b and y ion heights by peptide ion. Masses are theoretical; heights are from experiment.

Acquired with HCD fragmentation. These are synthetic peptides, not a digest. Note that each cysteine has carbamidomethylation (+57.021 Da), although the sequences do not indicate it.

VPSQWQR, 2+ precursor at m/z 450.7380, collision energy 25
[
Mz 175.119 Int 20 "y1"
Mz 197.128 Int 40 "b2"
Mz 303.178 Int 10 "y2"
Mz 401.204 Int 999 "y6 2+"
Mz 489.257 Int 50 "y3"
Mz 617.315 Int 40 "y4"
Mz 704.347 Int 220 "y5"
Mz 801.400 Int 140 "y6"
]

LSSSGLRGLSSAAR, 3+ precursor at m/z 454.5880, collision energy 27
[
Mz 175.119 Int 20 "y1"
Mz 201.123 Int 100 "b2"
Mz 404.225 Int 10 "y4"
Mz 465.778 Int 20 "y9 2+"
Mz 491.257 Int 20 "y5"
Mz 494.288 Int 100 "y10 2+"
Mz 537.804 Int 150 "y11 2+"
Mz 581.320 Int 899 "y12 2+"
Mz 624.836 Int 999 "y13 2+"
Mz 661.363 Int 20 "y7"
]

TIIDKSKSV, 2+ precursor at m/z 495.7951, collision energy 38
[
Mz 118.086 Int 120 "y1"
Mz 205.118 Int 230 "y2"
Mz 215.139 Int 919 "b2"
Mz 274.674 Int 20 "y5 2+"
Mz 328.223 Int 20 "b3"
Mz 332.187 Int 50 "y6 2+"
Mz 333.213 Int 380 "y3"
Mz 388.729 Int 130 "y7 2+"
Mz 420.245 Int 360 "y4"
Mz 437.256 Int 20 "b8 2+"
Mz 443.250 Int 30 "b4"
Mz 548.340 Int 490 "y5"
Mz 658.377 Int 50 "b6"
Mz 663.367 Int 679 "y6"
Mz 776.451 Int 999 "y7"
Mz 786.472 Int 20 "b7"
Mz 889.535 Int 20 "y8"
]

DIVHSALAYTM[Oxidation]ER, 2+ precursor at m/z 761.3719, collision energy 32
[
Mz 175.119 Int 190 "y1"
Mz 229.118 Int 701 "b2"
Mz 304.162 Int 36 "y2"
Mz 328.187 Int 83 "b3"
Mz 451.197 Int 36 "y3"
Mz 465.246 Int 559 "b4"
Mz 552.278 Int 357 "b5"
Mz 597.782 Int 999 "y10 2+"
Mz 623.315 Int 226 "b6"
Mz 647.316 Int 166 "y11 2+"
Mz 703.858 Int 24 "y12 2+"
Mz 715.308 Int 274 "y5"
Mz 736.399 Int 166 "b7"
Mz 786.345 Int 440 "y6"
Mz 807.436 Int 131 "b8"
Mz 899.429 Int 369 "y7"
Mz 970.466 Int 511 "y8"
Mz 1057.498 Int 975 "y9"
Mz 1194.557 Int 309 "y10"
Mz 1293.626 Int 36 "y11"
]